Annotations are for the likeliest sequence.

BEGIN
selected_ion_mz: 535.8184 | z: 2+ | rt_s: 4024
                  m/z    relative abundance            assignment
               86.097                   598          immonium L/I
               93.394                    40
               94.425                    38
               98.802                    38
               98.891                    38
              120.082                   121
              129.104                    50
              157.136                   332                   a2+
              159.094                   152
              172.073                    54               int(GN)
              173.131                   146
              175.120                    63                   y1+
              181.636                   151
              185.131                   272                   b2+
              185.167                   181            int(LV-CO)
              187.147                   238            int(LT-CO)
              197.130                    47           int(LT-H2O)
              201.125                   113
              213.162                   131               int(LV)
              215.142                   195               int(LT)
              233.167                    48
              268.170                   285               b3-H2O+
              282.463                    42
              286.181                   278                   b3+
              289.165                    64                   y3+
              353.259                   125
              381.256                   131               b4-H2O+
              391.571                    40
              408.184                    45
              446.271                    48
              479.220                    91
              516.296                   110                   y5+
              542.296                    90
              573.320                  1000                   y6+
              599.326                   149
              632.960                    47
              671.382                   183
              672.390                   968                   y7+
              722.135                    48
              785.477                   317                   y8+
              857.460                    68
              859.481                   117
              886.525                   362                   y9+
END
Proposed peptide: ALTLVGNIGGR
Confidence: 99%
Other candidates: none found
Modifications: none
Theoretical neutral mass: 1069.6244 Da
Error: -2.0 ppm
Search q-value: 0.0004
Specificity: one end was not made by the enzyme
Order not fixed by the main ion series: A1-L2, N7-I8

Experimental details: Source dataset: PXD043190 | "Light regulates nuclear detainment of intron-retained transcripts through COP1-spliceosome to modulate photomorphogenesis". Sample source (organism): Arabidopsis thaliana. Sample details: genotype: DCS2 overexpression (YFP tag); treatment: immunoprecipitation bait DCS2 (YFP tag). For digestion, trypsin was used. Precursors were fragmented using HCD; instrument: Orbitrap Fusion.